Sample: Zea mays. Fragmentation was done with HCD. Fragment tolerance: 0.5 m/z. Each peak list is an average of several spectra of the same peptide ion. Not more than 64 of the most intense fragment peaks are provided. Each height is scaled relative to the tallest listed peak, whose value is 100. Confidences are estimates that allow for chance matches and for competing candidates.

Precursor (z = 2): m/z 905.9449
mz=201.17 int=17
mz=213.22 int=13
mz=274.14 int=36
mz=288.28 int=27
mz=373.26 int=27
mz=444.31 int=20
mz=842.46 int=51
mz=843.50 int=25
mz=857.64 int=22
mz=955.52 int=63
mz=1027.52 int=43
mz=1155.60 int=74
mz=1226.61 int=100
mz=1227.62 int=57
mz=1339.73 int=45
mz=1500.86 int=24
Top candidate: VVLC[+57.0215]LAEALEYC[+57.0215]TNR (very likely)
Theoretical neutral mass: 1809.8753 Da
Matched intensity: 72%
Backbone bonds with an ion: 5 of 14
Residues whose order the peaks leave open: V1-C4, E7-A8, E10-R15
Interpreted peaks:
373.26 → y3-NH3
444.31 → a4
842.46 → y6
843.50 → y6 isotope
955.52 → y7
1155.60 → y9
1226.61 → y10
1227.62 → y10 isotope
1339.73 → y11